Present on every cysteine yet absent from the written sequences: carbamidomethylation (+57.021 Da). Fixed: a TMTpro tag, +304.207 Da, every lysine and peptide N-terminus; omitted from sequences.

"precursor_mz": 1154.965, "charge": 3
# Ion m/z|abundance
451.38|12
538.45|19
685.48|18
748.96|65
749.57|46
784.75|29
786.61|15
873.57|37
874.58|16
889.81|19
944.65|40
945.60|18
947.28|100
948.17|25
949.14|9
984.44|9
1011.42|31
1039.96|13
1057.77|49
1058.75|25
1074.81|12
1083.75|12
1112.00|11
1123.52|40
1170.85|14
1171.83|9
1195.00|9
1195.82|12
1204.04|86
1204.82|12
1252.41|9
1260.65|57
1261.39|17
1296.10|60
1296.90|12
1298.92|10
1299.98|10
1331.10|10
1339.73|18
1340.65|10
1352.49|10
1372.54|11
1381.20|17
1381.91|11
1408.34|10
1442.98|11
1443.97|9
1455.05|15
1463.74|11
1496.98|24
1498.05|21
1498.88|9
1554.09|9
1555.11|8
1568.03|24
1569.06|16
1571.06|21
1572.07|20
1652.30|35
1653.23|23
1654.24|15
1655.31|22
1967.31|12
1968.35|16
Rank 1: SQENKGEDAPLDQGSGAILASTFSK 0.99
Modified residues: only the fixed ones
Formula: C131[13C]21H247N33[15N]6O51
Monoisotopic mass: 3461.8460 Da
Intensity explained: 70%
Bond coverage: 18 of 24
Protein match: tRNA (guanine-N(7)-)-methyltransferase non-catalytic subunit WDR4 (WDR4, P57081)
Taxon: Homo sapiens
Measured neutral mass: 3461.873 Da
Fragment annotation:
451.38  y1 +K
538.45  y2 +S
685.48  y3 +F
786.61  y4 +T
873.57  y5 +S
944.65  y6 +A
1057.77  y7 +L
1170.85  y8 +I
1298.92  y10 +GA
1442.98  y12 +GS
1571.06  y13 +Q
1967.31  y17
984.44  y17²⁺
1195.82  b5
1381.91  b7 +GE
1496.98  b8 +D
748.96  b8²⁺
1568.03  b9 +A
784.75  b9²⁺
889.81  b11²⁺ +PL
947.28  b12²⁺ +D
1011.42  b13²⁺ +Q
1039.96  b14²⁺ +G
1112.00  b16²⁺ +SG
1204.04  b18²⁺ +AI
1260.65  b19²⁺ +L
1296.10  b20²⁺ +A
1195.00  b18-H2O²⁺
1463.74  b23²⁺ or y23-H2O²⁺
874.58  y5 isotope
945.60  y6 isotope
1058.75  y7 isotope
1171.83  y8 isotope
1299.98  y10 isotope
1443.97  y12 isotope
1498.05  b8 isotope
1569.06  b9 isotope
1572.07  y13 isotope
1968.35  y17 isotope

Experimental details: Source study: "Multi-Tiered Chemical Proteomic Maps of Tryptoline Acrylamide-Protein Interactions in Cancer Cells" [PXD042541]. organism=Homo sapiens. Enzyme: trypsin. Spectra were acquired by CID fragmentation. Fragments were measured at unit resolution, so match them within 0.5 m/z.